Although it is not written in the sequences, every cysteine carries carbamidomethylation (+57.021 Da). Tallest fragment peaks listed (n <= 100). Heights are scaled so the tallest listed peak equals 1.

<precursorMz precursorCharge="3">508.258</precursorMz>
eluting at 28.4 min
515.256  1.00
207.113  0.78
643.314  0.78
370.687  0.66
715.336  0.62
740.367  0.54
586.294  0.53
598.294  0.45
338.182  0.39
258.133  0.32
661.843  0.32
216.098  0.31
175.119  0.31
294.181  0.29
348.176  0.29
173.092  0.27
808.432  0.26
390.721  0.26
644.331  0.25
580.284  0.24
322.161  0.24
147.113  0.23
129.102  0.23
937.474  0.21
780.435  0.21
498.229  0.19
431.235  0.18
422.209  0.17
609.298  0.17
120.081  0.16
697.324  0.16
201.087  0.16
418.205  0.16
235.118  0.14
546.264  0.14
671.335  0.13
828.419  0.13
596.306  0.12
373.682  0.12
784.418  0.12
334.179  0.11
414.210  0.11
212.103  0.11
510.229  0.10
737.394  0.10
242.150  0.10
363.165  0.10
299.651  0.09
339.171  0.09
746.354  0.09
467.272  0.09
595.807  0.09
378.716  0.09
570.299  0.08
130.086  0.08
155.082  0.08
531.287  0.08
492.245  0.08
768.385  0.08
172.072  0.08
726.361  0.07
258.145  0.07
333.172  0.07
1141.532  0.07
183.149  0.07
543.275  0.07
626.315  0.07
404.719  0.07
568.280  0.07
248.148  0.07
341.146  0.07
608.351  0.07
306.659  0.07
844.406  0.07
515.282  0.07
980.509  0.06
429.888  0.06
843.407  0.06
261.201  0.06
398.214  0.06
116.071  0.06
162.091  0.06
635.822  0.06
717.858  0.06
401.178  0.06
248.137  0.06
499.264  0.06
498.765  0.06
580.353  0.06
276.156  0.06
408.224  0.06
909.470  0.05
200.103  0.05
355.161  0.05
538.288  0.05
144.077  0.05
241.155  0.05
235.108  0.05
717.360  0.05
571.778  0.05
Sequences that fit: {"AEGRPSPLEAPNER": "99%"}
Chemical formula: C63H103N21O23
Calculated mass: 1521.7536 Da
Bonds covered: 10 of 13
From protein: Kinesin-like protein KIF1A (KIF1A, Q12756)
Neutral mass: 1521.752 Da
Explained peaks:
175.119 → y1
418.205 → y3
515.256 → y4
258.133 → y4^2+
586.294 → y5
715.336 → y6
828.419 → y7
661.843 → y12^2+
726.361 → y13^2+
201.087 → b2
414.210 → b4
598.294 → b6
299.651 → b6^2+
348.176 → b7^2+
808.432 → b8
404.719 → b8^2+
937.474 → b9
401.178 → y3-17
498.229 → y4-17
568.280 → y5-18
697.324 → y6-18
717.360 → y13-18^2+
717.858 → y13-17^2+
580.284 → b6-18
339.171 → b7-18^2+
173.092 → a2
570.299 → a6
780.435 → a8
341.146 → int(PNE)
398.214 → int(GRPS)

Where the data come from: Organism: Homo sapiens. The sample: clinical group: histologically normal; time: adult; material: retina; extract: basic reversed-phase peptide fractionation; method: basic reversed-phase fractionation, LTQ Orbitrap Elite; fraction: 16. The method of fragmentation was HCD.